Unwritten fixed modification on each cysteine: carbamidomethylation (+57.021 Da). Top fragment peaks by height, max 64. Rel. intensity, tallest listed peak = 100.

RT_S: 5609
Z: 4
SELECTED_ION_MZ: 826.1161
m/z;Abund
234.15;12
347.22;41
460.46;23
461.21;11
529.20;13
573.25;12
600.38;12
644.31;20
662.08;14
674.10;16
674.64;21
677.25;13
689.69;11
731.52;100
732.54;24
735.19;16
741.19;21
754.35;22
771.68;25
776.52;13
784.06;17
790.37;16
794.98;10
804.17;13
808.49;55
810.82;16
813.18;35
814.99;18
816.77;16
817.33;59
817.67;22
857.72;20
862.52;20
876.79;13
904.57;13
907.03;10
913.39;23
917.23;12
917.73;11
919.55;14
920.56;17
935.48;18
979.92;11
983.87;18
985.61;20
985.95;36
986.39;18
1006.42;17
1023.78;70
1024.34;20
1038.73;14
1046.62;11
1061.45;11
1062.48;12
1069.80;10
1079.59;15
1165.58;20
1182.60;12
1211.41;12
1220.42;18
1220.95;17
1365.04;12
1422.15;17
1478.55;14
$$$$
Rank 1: EAEGCDCLQGFNM[Oxidation]THSLGGGTGSGMGTLLISK
Confidence: 85%
Close rivals: EAEGCDCLQGFNMTHSLGGGTGSGM[Oxidation]GTLLISK (prob. 5%)
The fragments leave the site open.
Precursor mass error: -5.0 ppm
Share of listed intensity explained: 30%
Bonds covered: 12 of 31
Precursor neutral mass: 3300.435 Da
Residues the ladder does not order: E1-L8, Q9-L17, T21-G22, S31-K32
Ion assignments (best match):
  234.15 y2
  347.22 y3
  460.46 y4
  573.25 y5
  674.64 y6
  731.52 y7
  862.52 y8
  919.55 y9
  1006.42 y10
  935.48 b8
  983.87 b17^2
  1069.80 b20^2
  1220.95 b24^2
  1365.04 b27^2
  529.20 b5-H2O
  644.31 b6-H2O
  732.54 y7+i

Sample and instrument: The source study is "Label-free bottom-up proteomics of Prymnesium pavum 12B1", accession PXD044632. organism=Prymnesium parvum. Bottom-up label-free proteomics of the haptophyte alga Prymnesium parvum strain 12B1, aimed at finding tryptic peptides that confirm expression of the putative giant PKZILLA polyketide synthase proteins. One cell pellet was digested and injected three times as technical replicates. Experimental condition: strain: 12B1; material: lyophilized cell pellet; extract: tryptic peptides (urea/SDS lysate). For digestion, trypsin was used. The instrument was Orbitrap Fusion, and the fragmentation method was CID. Fragments were measured at unit resolution, so match them within 0.5 m/z.